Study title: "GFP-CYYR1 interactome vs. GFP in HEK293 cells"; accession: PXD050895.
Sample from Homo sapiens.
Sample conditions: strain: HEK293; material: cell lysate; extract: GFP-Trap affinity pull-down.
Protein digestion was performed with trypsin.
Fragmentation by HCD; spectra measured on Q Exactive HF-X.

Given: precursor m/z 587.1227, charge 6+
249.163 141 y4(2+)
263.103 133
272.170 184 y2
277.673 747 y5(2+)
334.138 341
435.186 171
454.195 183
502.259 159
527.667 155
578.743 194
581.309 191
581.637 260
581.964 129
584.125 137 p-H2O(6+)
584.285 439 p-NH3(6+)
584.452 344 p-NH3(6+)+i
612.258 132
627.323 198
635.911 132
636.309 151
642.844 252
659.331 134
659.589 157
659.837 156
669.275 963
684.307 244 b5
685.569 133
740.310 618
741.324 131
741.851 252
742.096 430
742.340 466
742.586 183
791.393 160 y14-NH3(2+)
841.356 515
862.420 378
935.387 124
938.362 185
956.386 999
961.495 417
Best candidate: WRPEDAEEAEHRGAERRPESFTTPEGPKPR - 60%
Observed mass: 3516.693 Da
Apparently also in the isolation window: AFDTAGNGYCR, 2+, precursor 587.75. Ions: b3 = 334.138, b4 = 435.186, y5 = 612.258, y6 = 669.275, y7 = 740.310, y9 = 956.386